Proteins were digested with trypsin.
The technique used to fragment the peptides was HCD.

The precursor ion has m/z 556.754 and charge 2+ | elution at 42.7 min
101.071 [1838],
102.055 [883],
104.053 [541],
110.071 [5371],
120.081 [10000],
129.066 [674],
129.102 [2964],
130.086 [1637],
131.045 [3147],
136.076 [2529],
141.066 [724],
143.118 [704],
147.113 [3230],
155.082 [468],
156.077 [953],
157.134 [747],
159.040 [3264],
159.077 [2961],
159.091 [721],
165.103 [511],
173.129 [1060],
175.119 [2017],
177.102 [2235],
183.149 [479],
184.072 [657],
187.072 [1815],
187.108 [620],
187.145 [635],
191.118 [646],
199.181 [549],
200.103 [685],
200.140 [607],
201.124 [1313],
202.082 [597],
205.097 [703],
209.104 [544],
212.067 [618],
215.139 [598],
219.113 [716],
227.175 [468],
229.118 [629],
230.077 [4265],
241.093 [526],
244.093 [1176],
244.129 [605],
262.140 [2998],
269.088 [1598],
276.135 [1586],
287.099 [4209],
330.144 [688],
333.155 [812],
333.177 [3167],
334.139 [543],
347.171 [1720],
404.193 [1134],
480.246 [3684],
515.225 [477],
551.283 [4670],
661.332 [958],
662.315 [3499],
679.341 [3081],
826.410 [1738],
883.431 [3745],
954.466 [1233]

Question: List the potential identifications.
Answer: (+43.01)-DAGFQAFADK (85%)

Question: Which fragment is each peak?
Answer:
mz,ion
101.071,immonium Q
120.081,immonium F
129.066,internal-AG
129.102,y1-H2O
130.086,y1-NH3
131.045,a1
147.113,y1
159.040,b1
159.077,internal-AD-CO
177.102,internal-GF-CO
187.072,internal-AD
191.118,internal-AF-CO
200.103,internal-QA
202.082,a2
205.097,internal-GF
212.067,b2-H2O
219.113,internal-AF
230.077,b2
244.129,y2-H2O
262.140,y2
269.088,b3-H2O
276.135,internal-FQ
287.099,b3
333.155,internal-GFQ
333.177,y3
334.139,internal-FAD
347.171,internal-FQA
404.193,internal-AGFQ
480.246,y4
551.283,y5
661.332,y6-H2O
662.315,y6-NH3
679.341,y6
826.410,y7
883.431,y8
954.466,y9

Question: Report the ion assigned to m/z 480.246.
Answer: That peak, m/z 480.246, is y4: the last 4 residues (FADK), charge 1+.